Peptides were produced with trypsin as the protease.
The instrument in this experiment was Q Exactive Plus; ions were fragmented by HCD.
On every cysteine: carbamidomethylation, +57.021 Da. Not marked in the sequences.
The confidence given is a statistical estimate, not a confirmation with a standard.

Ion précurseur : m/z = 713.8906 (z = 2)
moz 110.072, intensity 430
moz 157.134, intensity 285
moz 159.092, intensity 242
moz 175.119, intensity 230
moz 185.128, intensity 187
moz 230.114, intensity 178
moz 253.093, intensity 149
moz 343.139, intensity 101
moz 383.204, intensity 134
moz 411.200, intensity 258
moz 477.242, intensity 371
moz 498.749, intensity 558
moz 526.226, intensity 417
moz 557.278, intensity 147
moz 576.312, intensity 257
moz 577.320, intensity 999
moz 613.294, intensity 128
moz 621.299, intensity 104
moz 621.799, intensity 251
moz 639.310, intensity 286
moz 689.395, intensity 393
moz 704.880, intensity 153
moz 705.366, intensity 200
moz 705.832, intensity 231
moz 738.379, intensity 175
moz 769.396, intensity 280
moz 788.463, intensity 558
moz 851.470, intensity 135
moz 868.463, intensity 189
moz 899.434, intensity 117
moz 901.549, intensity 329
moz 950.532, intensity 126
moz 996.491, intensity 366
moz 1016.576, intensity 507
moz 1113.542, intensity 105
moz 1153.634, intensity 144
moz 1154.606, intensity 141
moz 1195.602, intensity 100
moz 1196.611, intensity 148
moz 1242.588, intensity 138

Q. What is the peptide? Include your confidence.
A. SSVHDIVLVGGSTR (99%)

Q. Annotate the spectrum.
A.
y1	175.119
y5	477.242
y6	576.312
y7	689.395
y8	788.463
y9	901.549
y10	1016.576
y11	1153.634
y11^2	577.320
b4	411.200
b5	526.226
b6	639.310
b7	738.379
b8	851.470
b9	950.532
b6-H2O	621.299
a4	383.204
p-H2O^2	704.880
internal-HD	253.093
imm(H)	110.072